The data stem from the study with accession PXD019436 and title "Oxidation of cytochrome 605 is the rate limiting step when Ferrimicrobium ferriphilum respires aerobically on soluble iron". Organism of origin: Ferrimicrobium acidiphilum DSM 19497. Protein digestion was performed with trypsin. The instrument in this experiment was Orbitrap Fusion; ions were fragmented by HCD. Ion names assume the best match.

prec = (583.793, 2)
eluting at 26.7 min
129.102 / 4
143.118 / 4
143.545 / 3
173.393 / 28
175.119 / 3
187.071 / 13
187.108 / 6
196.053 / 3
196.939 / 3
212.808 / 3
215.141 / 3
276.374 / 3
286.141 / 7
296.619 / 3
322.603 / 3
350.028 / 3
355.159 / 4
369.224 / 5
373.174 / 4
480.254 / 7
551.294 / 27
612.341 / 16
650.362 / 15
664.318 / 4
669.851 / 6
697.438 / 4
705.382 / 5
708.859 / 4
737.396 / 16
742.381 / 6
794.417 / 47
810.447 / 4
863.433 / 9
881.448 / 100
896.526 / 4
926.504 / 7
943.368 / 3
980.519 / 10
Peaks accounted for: y1 at 175.119, b2 at 187.071, int VS at 187.108, b3 at 286.141, b4-H2O at 355.159, b4 at 373.174, y4 at 480.254, y5 at 551.294, y6 at 650.362, y7 at 737.396, y8 at 794.417, y9-H2O at 863.433, y9 at 881.448, y10 at 980.519
Sequences that fit:
1. ADVSGSVASFAR (high)
Modifications: none
Calculated monoisotopic mass: 1165.5728 Da
Explained intensity: 67%
Cleavages seen: 8 of 11
Taxon: Ferrimicrobium acidiphilum
Peptide ends: one end was not made by the enzyme